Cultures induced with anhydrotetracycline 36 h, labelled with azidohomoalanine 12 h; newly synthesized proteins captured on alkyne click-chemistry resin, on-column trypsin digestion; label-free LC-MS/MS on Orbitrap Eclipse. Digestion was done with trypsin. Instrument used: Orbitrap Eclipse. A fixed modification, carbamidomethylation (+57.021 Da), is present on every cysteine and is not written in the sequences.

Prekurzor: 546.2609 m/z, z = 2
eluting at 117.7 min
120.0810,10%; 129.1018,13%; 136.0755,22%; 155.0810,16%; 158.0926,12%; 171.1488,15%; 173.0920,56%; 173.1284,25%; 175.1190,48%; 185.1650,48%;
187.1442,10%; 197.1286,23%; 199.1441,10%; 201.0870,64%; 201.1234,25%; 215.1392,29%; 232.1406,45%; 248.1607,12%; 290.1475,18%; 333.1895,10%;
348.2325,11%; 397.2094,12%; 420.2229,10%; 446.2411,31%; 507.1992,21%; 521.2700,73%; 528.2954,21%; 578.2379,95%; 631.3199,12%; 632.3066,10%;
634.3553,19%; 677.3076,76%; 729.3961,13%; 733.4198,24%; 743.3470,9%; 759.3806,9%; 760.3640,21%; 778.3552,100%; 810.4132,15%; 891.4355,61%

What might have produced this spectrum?
AELTVACDGR
Assignment confidence: 99%

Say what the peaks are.
175.1190 y1, 232.1406 y2, 507.1992 y4, 578.2379 y5, 677.3076 y6, 778.3552 y7, 891.4355 y8, 201.0870 b2, 158.0926 y1-NH3, 397.2094 b4-H2O, 173.0920 a2, 173.1284 TV-CO internal, 187.1442 LT-CO internal, 197.1286 LT-H2O internal, 201.1234 TV internal, 215.1392 LT internal

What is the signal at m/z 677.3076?
For m/z 677.3076, the assignment is y6: the last 6 residues (VACDGR), charge 1+.

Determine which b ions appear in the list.
b2.

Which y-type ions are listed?
y1, y2, y4, y5, y6, y7 and y8.